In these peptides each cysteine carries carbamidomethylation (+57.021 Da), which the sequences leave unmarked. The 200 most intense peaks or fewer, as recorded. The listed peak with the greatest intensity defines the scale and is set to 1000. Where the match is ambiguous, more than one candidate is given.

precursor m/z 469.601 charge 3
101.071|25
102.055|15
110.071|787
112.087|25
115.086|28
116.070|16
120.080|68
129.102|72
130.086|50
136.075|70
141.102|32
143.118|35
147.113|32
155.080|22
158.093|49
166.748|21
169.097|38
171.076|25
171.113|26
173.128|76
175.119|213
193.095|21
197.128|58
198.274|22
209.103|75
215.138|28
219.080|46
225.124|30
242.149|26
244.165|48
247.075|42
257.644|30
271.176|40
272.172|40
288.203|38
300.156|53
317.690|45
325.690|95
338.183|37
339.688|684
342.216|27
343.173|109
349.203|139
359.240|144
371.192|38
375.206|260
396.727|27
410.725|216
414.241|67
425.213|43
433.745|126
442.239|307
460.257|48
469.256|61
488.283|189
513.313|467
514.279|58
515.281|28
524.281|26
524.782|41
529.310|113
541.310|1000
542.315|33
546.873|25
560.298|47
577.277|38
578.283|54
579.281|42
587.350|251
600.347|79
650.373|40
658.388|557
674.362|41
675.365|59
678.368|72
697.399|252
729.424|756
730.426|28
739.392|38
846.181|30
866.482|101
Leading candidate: RGEVVHAAVEAIR
Confidence in the match: very high
Calculated monoisotopic mass: 1405.7790 Da
Intensity explained: 75%
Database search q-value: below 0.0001
Protein match: Phospholipid-transporting ATPase (TGME49_224190, S8EX48)
Position in protein: 666-678
Species: Toxoplasma gondii
Observed mass: 1405.781 Da
Assigned peaks: [(102.06, "immonium E"), (110.07, "immonium H"), (112.09, "immonium R-NH3"), (143.12, "internal AV-CO"), (158.09, "y1-NH3"), (171.11, "internal AV"), (175.12, "y1"), (209.10, "internal HA"), (271.18, "y2-NH3"), (288.20, "y2"), (300.16, "internal AVE"), (339.69, "b6²⁺"), (342.22, "y3-NH3"), (343.17, "b3"), (359.24, "y3"), (371.19, "internal AAVE"), (375.21, "b7²⁺"), (410.73, "b8²⁺"), (425.21, "b4-NH3"), (433.75, "y8²⁺"), (442.24, "b4"), (460.26, "b9²⁺"), (488.28, "y4"), (513.31, "a5"), (524.28, "b5-NH3"), (524.78, "b10²⁺"), (541.31, "b5"), (542.32, "b5 M+1"), (560.30, "b11²⁺"), (587.35, "y5"), (650.37, "a6"), (658.39, "y6"), (678.37, "b6"), (729.42, "y7"), (730.43, "y7 M+1"), (866.48, "y8")]
Apparently also in the isolation window: GALPASAPVR (2+, m/z 469.77): b3 242.15, y5 529.31, y6 600.35, y7 697.40

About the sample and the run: The sample was sourced from Toxoplasma gondii ME49. Experimental condition: strain: ME49; extract: in-gel tryptic digest. Enzymatic digestion was performed using trypsin. Measured on Orbitrap Eclipse.